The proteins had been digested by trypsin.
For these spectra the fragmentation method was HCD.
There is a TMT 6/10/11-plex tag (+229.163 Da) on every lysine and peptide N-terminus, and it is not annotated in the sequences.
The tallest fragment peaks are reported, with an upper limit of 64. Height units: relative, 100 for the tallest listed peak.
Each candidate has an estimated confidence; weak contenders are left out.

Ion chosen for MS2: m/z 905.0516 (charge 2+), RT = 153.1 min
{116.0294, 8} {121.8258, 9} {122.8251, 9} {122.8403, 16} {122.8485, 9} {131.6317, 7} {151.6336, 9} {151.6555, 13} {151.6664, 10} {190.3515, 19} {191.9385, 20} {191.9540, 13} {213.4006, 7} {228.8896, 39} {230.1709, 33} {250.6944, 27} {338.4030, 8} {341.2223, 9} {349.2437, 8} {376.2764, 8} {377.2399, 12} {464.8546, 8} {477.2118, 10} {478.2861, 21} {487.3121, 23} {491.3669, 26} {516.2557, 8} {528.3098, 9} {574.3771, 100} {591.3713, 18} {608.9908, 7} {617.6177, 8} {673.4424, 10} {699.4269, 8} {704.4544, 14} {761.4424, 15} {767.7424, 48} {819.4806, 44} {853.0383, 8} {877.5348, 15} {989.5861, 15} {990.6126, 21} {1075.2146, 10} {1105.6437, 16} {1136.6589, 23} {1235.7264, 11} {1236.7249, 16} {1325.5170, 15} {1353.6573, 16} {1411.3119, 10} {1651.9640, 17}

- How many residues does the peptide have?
  The peptide is 12 residues long.

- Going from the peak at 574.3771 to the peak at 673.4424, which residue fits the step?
  The gap is 99.0653, which matches valine (V), residue mass 99.0684.

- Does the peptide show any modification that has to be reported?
  No reportable modification.

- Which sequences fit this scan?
  * FTLIDLGFVPTK: 99%

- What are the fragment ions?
  230.17	cleaved tag
349.24	a1
376.28	y1
377.24	b1
478.29	b2
574.38	y3
591.37	b3
673.44	y4
704.45	b4
819.48	b5
877.53	y6
989.59	b7
990.61	y7
1105.64	y8
1136.66	b8
1235.73	b9
1236.72	b9 isotope